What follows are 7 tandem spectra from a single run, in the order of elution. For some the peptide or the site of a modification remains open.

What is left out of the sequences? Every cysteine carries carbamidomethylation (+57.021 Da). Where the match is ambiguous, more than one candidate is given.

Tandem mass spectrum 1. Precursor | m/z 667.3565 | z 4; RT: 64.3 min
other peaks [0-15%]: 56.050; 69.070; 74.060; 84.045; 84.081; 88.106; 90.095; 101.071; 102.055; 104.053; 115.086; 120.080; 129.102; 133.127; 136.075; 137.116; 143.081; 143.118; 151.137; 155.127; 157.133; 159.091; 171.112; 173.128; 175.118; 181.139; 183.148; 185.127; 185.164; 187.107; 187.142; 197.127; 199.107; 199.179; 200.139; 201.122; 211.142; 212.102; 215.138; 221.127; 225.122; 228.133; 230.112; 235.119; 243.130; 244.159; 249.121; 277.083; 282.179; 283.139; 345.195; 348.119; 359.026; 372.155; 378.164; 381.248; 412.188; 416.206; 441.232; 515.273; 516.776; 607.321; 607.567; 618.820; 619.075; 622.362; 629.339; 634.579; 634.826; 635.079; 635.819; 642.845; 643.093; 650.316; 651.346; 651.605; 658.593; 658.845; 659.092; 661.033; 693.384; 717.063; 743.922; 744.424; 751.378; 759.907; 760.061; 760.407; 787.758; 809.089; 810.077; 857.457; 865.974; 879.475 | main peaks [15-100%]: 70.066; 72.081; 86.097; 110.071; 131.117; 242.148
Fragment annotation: 175.118: y1 +R; 345.195: y5++; 865.974: y15++; 661.033: y17+++ +HI; 693.384: y18+++ +P; 717.063: y19+++ +A; 809.089: y21+++ +M(+15.99)E; 242.148: b2 +LQ; 412.188: b7++; 516.776: y8-H2O++; 751.378: y13-NH3++; 857.457: y15-NH3++; 225.122: b2-NH3; 372.155: b3-NH3; 171.112: internal TP-CO; 199.107: internal TP; 200.139: internal LN-CO; 228.133: internal LN; 235.119: internal PH; 277.083: internal M(+15.99)E; 348.119: internal M(+15.99)EA; 515.273: internal MLNR; 70.066: imm P; 72.081: imm V; 74.060: imm T; 84.045: imm E-H2O; 86.097: imm L/I; 101.071: imm Q; 102.055: imm E; 104.053: imm M; 110.071: imm H; 120.080: imm F
Ranking:
  LQM(+15.99)EAPHIIVGTPGRVFDMLNRR | good
PTMs: oxidation on M3
Organism: Homo sapiens
Measured neutral mass: 2665.397 Da

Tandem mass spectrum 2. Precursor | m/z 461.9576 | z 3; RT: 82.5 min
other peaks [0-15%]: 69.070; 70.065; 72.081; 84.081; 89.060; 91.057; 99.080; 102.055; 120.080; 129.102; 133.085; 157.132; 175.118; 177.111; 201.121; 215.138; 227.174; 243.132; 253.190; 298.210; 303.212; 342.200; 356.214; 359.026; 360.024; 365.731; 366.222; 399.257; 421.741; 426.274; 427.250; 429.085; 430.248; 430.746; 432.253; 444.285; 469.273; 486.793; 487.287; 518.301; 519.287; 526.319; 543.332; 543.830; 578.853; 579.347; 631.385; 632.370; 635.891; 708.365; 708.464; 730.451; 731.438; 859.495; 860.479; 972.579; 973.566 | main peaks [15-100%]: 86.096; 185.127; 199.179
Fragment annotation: 175.118: y1 +R; 303.212: y2 +K; 432.253: y3 +Q(+0.98); 519.287: y4 +S; 632.370: y5 +L; 731.438: y6 +V; 366.222: y6++; 860.479: y7 +E; 430.746: y7++; 973.566: y8 +L; 487.287: y8++; 543.830: y9++ +L; 579.347: y10++ +A; 635.891: y11++ +I; 227.174: b2 +LI; 298.210: b3 +A; 421.741: y7-H2O++; 199.179: a2; 157.132: internal IA-CO; 185.127: internal IA; 201.121: internal LS; 215.138: internal LE-CO; 243.132: internal LE; 342.200: internal LEV; 356.214: internal LLE; 427.250: internal ALLE; 72.081: imm V; 84.081: imm K-NH3; 86.096: imm L/I; 102.055: imm E
Ranking:
  LIALLEVLSQ(+0.98)KR | firm
PTMs: deamidation on Q10
Measured neutral mass: 1382.851 Da

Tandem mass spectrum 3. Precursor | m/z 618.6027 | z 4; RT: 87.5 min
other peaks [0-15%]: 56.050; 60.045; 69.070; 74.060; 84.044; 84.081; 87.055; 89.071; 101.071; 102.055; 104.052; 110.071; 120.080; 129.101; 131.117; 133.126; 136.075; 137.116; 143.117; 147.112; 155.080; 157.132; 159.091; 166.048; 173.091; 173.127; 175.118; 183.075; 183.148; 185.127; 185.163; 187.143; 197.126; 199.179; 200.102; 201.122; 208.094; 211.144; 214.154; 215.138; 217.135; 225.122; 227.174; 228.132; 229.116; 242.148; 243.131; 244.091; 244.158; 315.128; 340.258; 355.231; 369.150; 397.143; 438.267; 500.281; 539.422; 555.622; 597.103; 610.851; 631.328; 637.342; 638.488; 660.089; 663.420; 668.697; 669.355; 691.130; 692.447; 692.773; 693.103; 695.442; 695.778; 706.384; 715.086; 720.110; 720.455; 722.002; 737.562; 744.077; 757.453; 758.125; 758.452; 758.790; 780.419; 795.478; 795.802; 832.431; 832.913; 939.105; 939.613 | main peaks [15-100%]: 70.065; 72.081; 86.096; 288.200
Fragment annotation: 175.118: y1 +R; 288.200: y2 +I; 500.281: y4 +PD; 637.342: y5 +H; 832.431: y14++; 668.697: y17+++ +LLN; 706.384: y18+++ +L; 744.077: y19+++ +L; 242.148: b2 +LQ; 355.231: b3 +L; 225.122: b2-NH3; 214.154: a2; 340.258: internal LLL; 438.267: internal LLNP; 60.045: imm S; 70.065: imm P; 84.044: imm E-H2O; 84.081: imm K-NH3; 86.096: imm L/I; 87.055: imm N; 101.071: imm Q; 102.055: imm E; 104.052: imm M; 110.071: imm H
Ranking:
  LQLLLLNPLKEMSNINHPDIR | good
PTMs: none
Organism: Homo sapiens
Measured neutral mass: 2470.382 Da

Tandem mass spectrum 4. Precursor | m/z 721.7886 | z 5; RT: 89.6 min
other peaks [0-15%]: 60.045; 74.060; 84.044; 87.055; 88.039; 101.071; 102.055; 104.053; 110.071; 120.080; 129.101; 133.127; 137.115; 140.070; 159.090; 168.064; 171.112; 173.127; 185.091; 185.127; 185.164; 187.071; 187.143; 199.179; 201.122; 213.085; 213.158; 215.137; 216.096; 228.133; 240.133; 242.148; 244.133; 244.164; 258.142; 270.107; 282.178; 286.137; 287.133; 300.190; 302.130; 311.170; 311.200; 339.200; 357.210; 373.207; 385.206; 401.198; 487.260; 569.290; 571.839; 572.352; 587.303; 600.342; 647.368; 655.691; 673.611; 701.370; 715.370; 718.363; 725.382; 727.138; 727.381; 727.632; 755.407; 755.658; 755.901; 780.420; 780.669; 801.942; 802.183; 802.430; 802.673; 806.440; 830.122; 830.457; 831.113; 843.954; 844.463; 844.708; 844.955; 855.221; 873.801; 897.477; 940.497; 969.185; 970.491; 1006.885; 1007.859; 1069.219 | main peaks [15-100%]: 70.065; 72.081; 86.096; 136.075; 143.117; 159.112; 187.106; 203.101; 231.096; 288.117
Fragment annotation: 74.060: y1++ +K; 244.164: y2 +P; 373.207: y3 +E; 187.106: y3++; 806.440: y20+++; 830.122: y21+++ +A; 873.801: y22+++ +M; 897.477: y23+++ +A; 969.185: y25+++ +SQ; 1006.885: y26+++ +L; 231.096: b2 +TE; 288.117: b3 +G; 401.198: b4 +L; 587.303: b6 +SV; 129.101: y1-H2O; 213.085: b2-H2O; 270.107: b3-H2O; 569.290: b6-H2O; 203.101: a2; 143.117: internal GL-CO; 171.112: internal GL; 173.127: internal LS-CO; 185.164: internal VL-CO; 187.071: internal EG; 201.122: internal LS; 213.158: internal VL; 216.096: internal SQ; 228.133: internal VQ; 240.133: internal KE-H2O; 258.142: internal KE; 282.178: internal LSV-H2O; 287.133: internal SQA; 300.190: internal LSV; 357.210: internal GLSV; 60.045: imm S; 70.065: imm P; 72.081: imm V; 84.044: imm E-H2O; 86.096: imm L/I; 87.055: imm N; 101.071: imm Q; 102.055: imm E; 104.053: imm M; 120.080: imm F; 830.457: y21+++ isotope
Ranking:
  TEGLSVLSQAMAVIKEKIEEKRGVFNVQM(+15.99)EPK | fair
  TEGLSVLSQAM(+15.99)AVIKEKIEEKRGVFNVQMEPK | speculative
The peaks do not settle the modification site.
Organism: Homo sapiens
Measured neutral mass: 3603.907 Da

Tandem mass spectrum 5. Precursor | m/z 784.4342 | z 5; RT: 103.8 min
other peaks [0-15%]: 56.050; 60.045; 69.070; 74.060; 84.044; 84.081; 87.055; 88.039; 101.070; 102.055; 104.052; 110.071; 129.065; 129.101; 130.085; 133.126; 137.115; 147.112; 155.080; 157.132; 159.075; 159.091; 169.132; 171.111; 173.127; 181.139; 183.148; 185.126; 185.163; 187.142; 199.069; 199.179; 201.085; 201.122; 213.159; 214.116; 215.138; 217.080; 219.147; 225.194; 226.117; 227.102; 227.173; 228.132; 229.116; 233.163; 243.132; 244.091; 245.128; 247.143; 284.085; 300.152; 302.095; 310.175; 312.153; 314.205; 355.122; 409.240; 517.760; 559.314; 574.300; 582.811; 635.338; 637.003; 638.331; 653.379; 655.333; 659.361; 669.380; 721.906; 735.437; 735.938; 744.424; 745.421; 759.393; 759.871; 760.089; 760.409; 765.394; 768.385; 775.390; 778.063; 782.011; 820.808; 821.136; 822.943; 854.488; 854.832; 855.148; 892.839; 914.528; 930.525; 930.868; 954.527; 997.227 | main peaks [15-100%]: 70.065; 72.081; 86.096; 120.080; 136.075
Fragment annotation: 147.112: y1 +K; 74.060: y1++; 310.175: y2 +Y; 409.240: y3 +V; 765.394: y6 +LQD; 735.437: y12++; 745.421: y19+++; 820.808: y21+++ +IL; 854.488: y22+++ +T; 892.839: y23+++ +D; 930.525: y24+++ +L; 997.227: y26+++ +EA; 302.095: b3 +EGN(+0.98); 129.101: y1-H2O; 130.085: y1-NH3; 284.085: b3-H2O; 355.122: b4-H2O; 102.055: a1; 159.075: a2; 157.132: internal AL-CO; 173.127: internal SL-CO; 185.126: internal AL; 187.142: internal TI-CO; 199.069: internal DT-H2O; 199.179: internal LL-CO; 201.085: internal EA; 201.122: internal SL; 215.138: internal TI; 217.080: internal DT; 227.173: internal LL; 229.116: internal LD; 243.132: internal LE; 244.091: internal QD; 300.152: internal ALD; 314.205: internal SLL; 60.045: imm S; 70.065: imm P; 72.081: imm V; 84.044: imm E-H2O; 84.081: imm K-NH3; 86.096: imm L/I; 88.039: imm D; 101.070: imm Q; 136.075: imm Y; 735.938: y12++ isotope; 821.136: y21+++ isotope
Ranking:
  EGN(+0.98)ASGVSLLEALDTILPPTRPTDKPLRLPLQDVYK | fair
  EGNASGVSLLEALDTILPPTRPTDKPLRLPLQDVYK selected as M+1 | speculative
Either deamidation, or the instrument picked a heavier isotope.
Organism: Homo sapiens
Measured neutral mass: 3917.135 Da

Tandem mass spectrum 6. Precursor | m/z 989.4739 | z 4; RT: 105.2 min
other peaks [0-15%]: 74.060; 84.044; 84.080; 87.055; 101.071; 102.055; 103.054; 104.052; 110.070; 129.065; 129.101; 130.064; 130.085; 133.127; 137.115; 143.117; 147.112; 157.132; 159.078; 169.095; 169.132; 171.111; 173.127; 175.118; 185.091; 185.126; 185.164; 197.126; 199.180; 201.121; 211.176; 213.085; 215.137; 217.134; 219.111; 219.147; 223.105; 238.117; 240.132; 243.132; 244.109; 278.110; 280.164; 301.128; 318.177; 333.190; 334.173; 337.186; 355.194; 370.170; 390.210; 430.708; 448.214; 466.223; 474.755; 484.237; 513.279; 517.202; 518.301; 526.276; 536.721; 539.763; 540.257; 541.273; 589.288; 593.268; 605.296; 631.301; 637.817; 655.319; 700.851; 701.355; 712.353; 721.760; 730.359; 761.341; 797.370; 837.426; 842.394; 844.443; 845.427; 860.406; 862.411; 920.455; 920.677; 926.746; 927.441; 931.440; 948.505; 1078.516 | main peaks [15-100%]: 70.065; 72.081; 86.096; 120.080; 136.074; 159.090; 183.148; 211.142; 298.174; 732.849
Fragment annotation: 147.112: y1 +K; 74.060: y1++; 333.190: y2 +W; 390.210: y3 +G; 518.301: y4 +K; 948.505: y7 +PWF; 474.755: y7++; 605.296: y9++ +NM(+15.99); 732.849: y12++ +PSA; 797.370: y13++ +E; 926.746: y24+++; 171.111: b2 +IG; 334.173: b3 +Y; 448.214: b4 +N; 761.341: b7 +PDT; 860.406: b8 +V; 931.440: b9 +A; 1078.516: b10 +F; 129.101: y1-H2O; 130.085: y1-NH3; 539.763: y8-NH3++; 700.851: y12-CH4SO++; 842.394: b8-H2O; 143.117: a2; 169.132: internal VP-CO; 173.127: internal TV-CO; 183.148: internal PI-CO; 185.091: internal PS; 197.126: internal VP; 201.121: internal TV; 211.142: internal PI; 213.085: internal PD; 215.137: internal LE-CO; 219.111: internal AF; 243.132: internal LE; 278.110: internal YN; 280.164: internal PIS-H2O; 298.174: internal PIS; 301.128: internal WN; 318.177: internal VAF; 355.194: internal PISG; 370.170: internal PSAN; 484.237: internal PDTVA; 517.202: internal PSANM(+15.99); 541.273: internal PISGW; 631.301: internal PDTVAF; 655.319: internal PISGWN; 70.065: imm P; 72.081: imm V; 84.044: imm E-H2O; 84.080: imm K-NH3; 86.096: imm L/I; 87.055: imm N; 102.055: imm E; 104.052: imm M; 120.080: imm F; 136.074: imm Y; 159.090: imm W; 701.355: y12-CH4SO++ isotope
Ranking:
  IGYNPDTVAFVPISGWNGDNMLEPSANM(+15.99)PWFKGWK | good
PTMs: oxidation on M28
Measured neutral mass: 3953.866 Da

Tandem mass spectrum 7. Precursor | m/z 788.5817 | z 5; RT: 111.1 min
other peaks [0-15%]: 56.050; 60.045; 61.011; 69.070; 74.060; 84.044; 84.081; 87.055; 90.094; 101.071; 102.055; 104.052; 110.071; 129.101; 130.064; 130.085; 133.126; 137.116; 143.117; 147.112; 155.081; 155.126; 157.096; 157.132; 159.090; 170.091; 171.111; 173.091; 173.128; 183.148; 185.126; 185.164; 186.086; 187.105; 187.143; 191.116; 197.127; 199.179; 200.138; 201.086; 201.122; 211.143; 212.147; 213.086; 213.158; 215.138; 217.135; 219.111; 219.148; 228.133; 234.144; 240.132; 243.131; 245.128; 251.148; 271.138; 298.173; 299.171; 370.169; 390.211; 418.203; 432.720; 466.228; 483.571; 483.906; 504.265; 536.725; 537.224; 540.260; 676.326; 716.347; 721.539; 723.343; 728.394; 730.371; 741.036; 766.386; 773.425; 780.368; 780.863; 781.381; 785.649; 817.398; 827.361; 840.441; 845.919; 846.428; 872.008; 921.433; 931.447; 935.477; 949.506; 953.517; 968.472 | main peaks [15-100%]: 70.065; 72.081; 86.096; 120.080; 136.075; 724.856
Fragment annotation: 147.112: y1 +K; 74.060: y1++; 390.211: y3 +GW; 676.326: y11++; 724.856: y12++ +P; 483.571: y12+++; 845.919: y14++ +LE; 968.472: y16++ +NM; 921.433: y24+++; 171.111: b2 +IG; 931.447: b9; 129.101: y1-H2O; 130.085: y1-NH3; 251.148: y4-NH3++; 716.347: y12-NH3++; 780.368: y13-H2O++; 780.863: y13-NH3++; 143.117: a2; 173.128: internal TV-CO; 183.148: internal PI-CO; 186.086: internal AN; 191.116: internal AF-CO; 197.127: internal VP; 201.122: internal TV; 211.143: internal PI; 213.086: internal PD; 215.138: internal LE-CO; 217.135: internal ML-CO; 219.111: internal AF; 243.131: internal LE; 245.128: internal ML; 298.173: internal PIS; 370.169: internal PSAN; 60.045: imm S; 70.065: imm P; 72.081: imm V; 84.044: imm E-H2O; 84.081: imm K-NH3; 86.096: imm L/I; 87.055: imm N; 102.055: imm E; 104.052: imm M; 120.080: imm F; 136.075: imm Y; 159.090: imm W; 483.906: y12+++ isotope; 846.428: y14++ isotope
Ranking:
  IGYNPDTVAFVPISGWNGDNMLEPSANMPWFKGWK | good
PTMs: none
Measured neutral mass: 3937.872 Da

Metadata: In terms of species, the sample is from Homo sapiens. The study maps where in the cell proteins are degraded by the proteasome in U2OS osteosarcoma cells. It combines proteasome inhibitor treatment with SILAC quantitative proteomics and subcellular fractionation into nuclear, cytosolic, membrane and cytoskeletal compartments, followed by protein or peptide fractionation before LC-MS. Experimental condition: strain: U2OS; material: cells; method: SILAC labelling, Q Exactive. Digestion was done with trypsin. Precursor fragmentation: HCD.